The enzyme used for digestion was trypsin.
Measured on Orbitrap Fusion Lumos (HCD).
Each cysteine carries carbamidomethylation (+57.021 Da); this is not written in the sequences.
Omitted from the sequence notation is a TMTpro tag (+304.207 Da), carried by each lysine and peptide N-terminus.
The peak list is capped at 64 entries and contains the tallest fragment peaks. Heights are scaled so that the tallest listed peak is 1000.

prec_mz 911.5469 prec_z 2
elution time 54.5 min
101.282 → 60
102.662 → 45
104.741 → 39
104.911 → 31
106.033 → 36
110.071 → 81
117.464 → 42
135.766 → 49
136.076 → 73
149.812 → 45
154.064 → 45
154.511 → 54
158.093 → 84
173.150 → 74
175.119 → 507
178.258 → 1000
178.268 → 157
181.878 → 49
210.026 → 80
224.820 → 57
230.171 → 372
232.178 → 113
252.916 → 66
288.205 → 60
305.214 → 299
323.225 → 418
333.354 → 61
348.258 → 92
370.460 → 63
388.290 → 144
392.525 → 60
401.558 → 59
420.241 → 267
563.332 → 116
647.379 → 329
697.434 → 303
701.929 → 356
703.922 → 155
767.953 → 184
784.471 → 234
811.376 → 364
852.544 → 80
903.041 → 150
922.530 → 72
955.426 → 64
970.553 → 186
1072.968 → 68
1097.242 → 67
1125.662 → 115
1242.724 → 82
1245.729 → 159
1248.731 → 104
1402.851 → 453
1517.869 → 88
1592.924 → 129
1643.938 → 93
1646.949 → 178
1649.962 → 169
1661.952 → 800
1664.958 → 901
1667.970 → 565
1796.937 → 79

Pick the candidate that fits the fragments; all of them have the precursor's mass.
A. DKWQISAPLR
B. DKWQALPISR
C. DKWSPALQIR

Candidate C: DKWSPALQIR. The b and y ions that match come to 9 for A, 7 for B and 13 for C.

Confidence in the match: almost certain, 99%
Assigned peaks: 175.119 [y_1], 288.205 [y_2], 697.434 [y_6], 784.471 [y_7], 970.553 [y_8], 1402.851 [y_9], 701.929 [y_9 2+], 420.241 [b_1], 852.544 [b_2], 1125.662 [b_4], 647.379 [b_6 2+], 703.922 [b_7 2+], 767.953 [b_8 2+], 158.093 [y_1-NH3], 1517.869 [b_8-NH3], 903.041 [parent-NH3 2+], 305.214 [tag ion]